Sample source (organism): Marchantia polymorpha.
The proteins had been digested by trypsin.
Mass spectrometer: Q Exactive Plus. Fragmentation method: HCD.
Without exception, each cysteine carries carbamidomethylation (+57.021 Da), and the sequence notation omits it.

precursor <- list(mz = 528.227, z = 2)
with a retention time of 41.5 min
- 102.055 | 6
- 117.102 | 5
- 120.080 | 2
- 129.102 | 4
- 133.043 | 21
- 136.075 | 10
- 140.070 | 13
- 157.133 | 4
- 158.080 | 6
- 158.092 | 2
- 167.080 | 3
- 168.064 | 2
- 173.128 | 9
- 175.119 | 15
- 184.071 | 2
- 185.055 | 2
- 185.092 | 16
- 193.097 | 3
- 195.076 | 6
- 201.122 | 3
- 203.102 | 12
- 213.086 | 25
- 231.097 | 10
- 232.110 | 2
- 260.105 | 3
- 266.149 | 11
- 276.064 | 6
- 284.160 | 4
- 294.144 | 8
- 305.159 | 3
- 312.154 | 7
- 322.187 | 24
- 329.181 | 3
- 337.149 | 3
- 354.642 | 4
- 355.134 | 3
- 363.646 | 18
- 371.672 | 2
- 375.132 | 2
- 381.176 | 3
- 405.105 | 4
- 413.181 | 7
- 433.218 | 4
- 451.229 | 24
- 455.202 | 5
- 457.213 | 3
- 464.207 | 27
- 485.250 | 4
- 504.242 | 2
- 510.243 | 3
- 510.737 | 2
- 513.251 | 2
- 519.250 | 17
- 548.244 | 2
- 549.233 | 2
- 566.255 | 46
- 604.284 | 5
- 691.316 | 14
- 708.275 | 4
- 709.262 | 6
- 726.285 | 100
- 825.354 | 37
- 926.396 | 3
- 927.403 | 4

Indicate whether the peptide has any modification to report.
Nope.

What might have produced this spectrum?
ETVCDEFR [confident, 99%]

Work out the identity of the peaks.
726.285 (y5) | 566.255 (y4) | 825.354 (y6) | 213.086 (b2-H2O) | 322.187 (y2) | 451.229 (y3) | 133.043 (Imm-C(cam)) | 363.646 (y5++) | 175.119 (y1) | 203.102 (a2) | 231.097 (b2) | 173.128 (int TV-CO) | 312.154 (b3-H2O) | 413.181 (y6++) | 102.055 (a1) | 709.262 (y5-NH3) | 276.064 (int CD) | 433.218 (y3-H2O) | 405.105 (int CDE) | 354.642 (y5-H2O++) | 708.275 (y5-H2O) | 927.403 (y7 isotope) | 355.134 (y5-NH3++) | 926.396 (y7) | 260.105 (int VC) | 305.159 (y2-NH3) | 201.122 (int TV) | 158.092 (y1-NH3) | 232.110 (int VC-CO) | 120.080 (Imm-F) | 549.233 (y4-NH3) | 375.132 (int VCD) | 548.244 (y4-H2O)

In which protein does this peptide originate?
ATP synthase protein MI25 (YMF39, P38477), residues 151 to 158.